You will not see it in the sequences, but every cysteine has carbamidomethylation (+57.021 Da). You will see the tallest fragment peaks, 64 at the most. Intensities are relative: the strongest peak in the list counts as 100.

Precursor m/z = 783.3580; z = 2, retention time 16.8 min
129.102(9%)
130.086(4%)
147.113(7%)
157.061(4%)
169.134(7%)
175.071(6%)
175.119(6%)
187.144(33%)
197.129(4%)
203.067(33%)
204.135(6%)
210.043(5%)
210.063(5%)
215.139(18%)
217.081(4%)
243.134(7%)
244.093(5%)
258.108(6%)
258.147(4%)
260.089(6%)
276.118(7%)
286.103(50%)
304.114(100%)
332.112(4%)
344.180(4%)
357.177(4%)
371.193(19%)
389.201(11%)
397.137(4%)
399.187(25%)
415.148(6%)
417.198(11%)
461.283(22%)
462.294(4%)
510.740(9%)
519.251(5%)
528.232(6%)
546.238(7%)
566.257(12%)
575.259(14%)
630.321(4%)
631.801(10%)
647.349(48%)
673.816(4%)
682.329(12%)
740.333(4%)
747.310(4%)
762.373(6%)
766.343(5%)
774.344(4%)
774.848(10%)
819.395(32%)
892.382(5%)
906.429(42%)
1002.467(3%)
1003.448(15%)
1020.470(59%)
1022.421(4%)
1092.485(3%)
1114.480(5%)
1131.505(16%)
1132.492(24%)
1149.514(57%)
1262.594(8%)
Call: SDTIENSGDGETRGK (very high)
Chemical formula: C60H100N20O29 | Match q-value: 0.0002 | From protein: CSD domain-containing protein (cey-4, G5EDV3) | Location: 216-230 | Taxon: Caenorhabditis elegans | Observed mass: 1564.701 Da
Peak labels:
- 129.102: y1-H2O+
- 130.086: y1-NH3+
- 147.113: y1+
- 175.071: a2+
- 187.144: internal TI-CO
- 197.129: internal TI-H2O
- 203.067: b2+
- 204.135: y2+
- 215.139: internal TI
- 217.081: internal DT
- 243.134: internal IE
- 244.093: internal EN
- 260.089: internal SGD
- 276.118: a3+
- 286.103: b3-H2O+
- 304.114: b3+
- 344.180: internal TIE
- 357.177: internal IEN
- 389.201: a4+
- 399.187: b4-H2O+
- 417.198: b4+
- 461.283: y4+
- 510.740: y10++
- 528.232: b5-H2O+
- 546.238: b5+
- 566.257: y11-H2O++
- 575.259: y11++
- 630.321: y6-NH3+
- 631.801: y12++
- 647.349: y6+
- 673.816: y13-NH3++
- 682.329: y13++
- 747.310: b7+
- 762.373: y7+
- 774.344: p-H2O++
- 774.848: p-NH3++
- 819.395: y8+
- 906.429: y9+
- 1002.467: y10-H2O+
- 1003.448: y10-NH3+
- 1020.470: y10+
- 1131.505: y11-H2O+
- 1132.492: y11-NH3+
- 1149.514: y11+
- 1262.594: y12+

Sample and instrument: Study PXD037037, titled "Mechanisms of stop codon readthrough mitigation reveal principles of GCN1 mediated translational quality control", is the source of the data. The study covers Caenorhabditis elegans and Homo sapiens. Protease: trypsin. Spectra from Q Exactive HF, fragmentation method HCD.